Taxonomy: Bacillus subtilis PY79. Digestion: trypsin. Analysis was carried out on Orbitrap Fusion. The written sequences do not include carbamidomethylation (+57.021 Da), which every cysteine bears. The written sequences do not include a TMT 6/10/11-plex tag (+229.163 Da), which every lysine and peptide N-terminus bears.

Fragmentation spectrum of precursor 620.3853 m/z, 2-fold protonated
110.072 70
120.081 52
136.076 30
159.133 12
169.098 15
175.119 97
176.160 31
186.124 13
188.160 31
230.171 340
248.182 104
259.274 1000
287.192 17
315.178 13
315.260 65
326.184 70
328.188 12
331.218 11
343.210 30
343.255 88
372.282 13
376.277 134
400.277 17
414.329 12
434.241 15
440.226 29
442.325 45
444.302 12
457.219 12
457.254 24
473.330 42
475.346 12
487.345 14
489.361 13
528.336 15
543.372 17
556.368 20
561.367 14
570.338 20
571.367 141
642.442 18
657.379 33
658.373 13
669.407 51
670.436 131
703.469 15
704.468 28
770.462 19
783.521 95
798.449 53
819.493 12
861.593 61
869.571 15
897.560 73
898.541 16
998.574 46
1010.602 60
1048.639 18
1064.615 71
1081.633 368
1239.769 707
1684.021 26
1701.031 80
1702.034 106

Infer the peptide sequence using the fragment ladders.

The 2+ precursor ion, m/z 620.3853, has neutral mass 1238.756 Da.

y ladder (C-terminus first), start = water + proton (19.018):
y1 175.119: +156.101 = R
y3 343.210: +168.091 = possibly A + P (order not shown)
y4 457.254: +114.044 = N
y5 570.338: +113.084 = L/I
y6 669.407: +99.069 = V
y7 798.449: +129.042 = E
Delta (MH+ - last y): 441.31 = possibly L/I + V, after taking off the terminal +229.16 (order not shown)

Take a proton (1.007) as the start and read the b series from the N-terminus:
b1 343.255: +342.248 = L/I with the terminal +229.16
b2 442.325: +99.070 = V
b3 571.367: +129.042 = E
b4 670.436: +99.069 = V
b5 783.521: +113.085 = L/I
b6 897.560: +114.039 = N
End of the b ladder to MH+ - H2O: 324.19 = a gap, not read here

Together the steps give LVEVLN[gap 168.091]R, with each open stretch written as its mass. L is written for L/I.

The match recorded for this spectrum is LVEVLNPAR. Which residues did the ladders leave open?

168.091: PA, 168.090 by calculation
Calculated mass 1238.755 Da; observed 1238.756 Da.

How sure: confident
Assignments: 1239.77 [precursor]; 230.17 [whole tag]; 571.37 [b3]; 670.44 [b4]; 175.12 [y1]; 783.52 [b5]; 343.26 [b1]; 897.56 [b6]; 326.18 [y3-NH3]; 315.26 [a1]; 798.45 [y7]; 669.41 [y6]; 442.33 [b2]; 343.21 [y3]; 440.23 [y4-NH3]; 457.25 [y4]; 570.34 [y5]; 642.44 [a4]; 543.37 [a3]; 869.57 [a6]; 328.19 [internal-VEV]; 414.33 [a2]